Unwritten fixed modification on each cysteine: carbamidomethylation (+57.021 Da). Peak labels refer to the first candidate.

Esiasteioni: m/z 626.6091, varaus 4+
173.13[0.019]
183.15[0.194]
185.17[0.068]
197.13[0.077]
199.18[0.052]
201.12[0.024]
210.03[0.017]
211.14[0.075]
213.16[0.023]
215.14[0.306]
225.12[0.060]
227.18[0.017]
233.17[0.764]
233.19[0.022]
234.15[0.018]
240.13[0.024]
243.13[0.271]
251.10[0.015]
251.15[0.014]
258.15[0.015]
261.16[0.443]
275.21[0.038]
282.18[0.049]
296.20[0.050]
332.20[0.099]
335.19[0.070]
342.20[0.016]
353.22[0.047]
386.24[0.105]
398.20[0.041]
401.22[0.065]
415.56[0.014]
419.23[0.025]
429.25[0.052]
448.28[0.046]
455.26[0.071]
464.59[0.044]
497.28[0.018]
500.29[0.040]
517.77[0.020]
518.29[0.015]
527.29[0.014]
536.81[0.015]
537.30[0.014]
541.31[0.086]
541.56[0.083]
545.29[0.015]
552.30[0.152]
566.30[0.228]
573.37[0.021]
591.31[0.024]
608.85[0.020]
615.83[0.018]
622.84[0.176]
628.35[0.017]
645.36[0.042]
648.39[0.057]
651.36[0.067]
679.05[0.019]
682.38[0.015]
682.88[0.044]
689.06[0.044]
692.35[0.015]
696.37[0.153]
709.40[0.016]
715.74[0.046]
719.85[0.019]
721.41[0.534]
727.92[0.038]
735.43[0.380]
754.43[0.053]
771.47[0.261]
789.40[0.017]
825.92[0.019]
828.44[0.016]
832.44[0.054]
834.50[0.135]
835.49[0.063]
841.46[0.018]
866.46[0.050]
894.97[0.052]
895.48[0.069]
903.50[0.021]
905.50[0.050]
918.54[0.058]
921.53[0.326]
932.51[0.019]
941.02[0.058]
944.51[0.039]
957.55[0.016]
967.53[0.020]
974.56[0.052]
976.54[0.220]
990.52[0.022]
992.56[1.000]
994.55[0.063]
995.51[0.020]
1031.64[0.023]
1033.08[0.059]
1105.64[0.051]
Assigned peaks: [(275.21, "y2"), (573.37, "y5"), (771.47, "y7"), (386.24, "y7++"), (918.54, "y8"), (1031.64, "y9"), (841.46, "y14++"), (905.50, "y15++"), (941.02, "y16++"), (976.54, "y17++"), (651.36, "y17+++"), (1033.08, "y18++"), (689.06, "y18+++"), (721.41, "y19+++"), (541.31, "y19++++"), (754.43, "y20+++"), (243.13, "b2"), (342.20, "b3"), (932.51, "y16-NH3++"), (967.53, "y17-H2O++"), (225.12, "b2-H2O"), (215.14, "a2"), (282.18, "internal PIA"), (353.22, "internal PIAA"), (398.20, "internal PTAQ"), (541.56, "y19++++ 13C")]
Proposed peptide: ELVPIAAQLDREHLFPTAQVKK
ID confidence: very strong
Modified residues: none
Theoretical neutral mass: 2502.3958 Da
Matched intensity: 30%
Cleavages seen: 12 of 21
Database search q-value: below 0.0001
Taxon: Mus musculus
Observed mass: 2502.407 Da
Another precursor seems to contribute: FLASVSTVLTSK/2 at m/z 626.86, with y2 234.15, b2 261.16, b3 332.20, y3 335.19, b4 419.23, y4 448.28, y6 648.39, y7 735.43, y8 834.50, y9 921.53, y10 992.56, y11 1105.64

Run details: Material from Mus musculus was analysed. Proteins extracted in 4% SDS, acetone precipitated, reduced/alkylated, LysC/trypsin digested, SDB-RPS StageTip desalted; Easy nLC 1000 with 50 cm C18 column, 240 min gradient, Q Exactive Plus DDA top10 HCD; MaxQuant LFQ. Conditions of this sample: material: primary hepatocytes; genotype: liver-specific Cluh knockout. Proteins were cut into peptides with trypsin. Fragmentation used: HCD.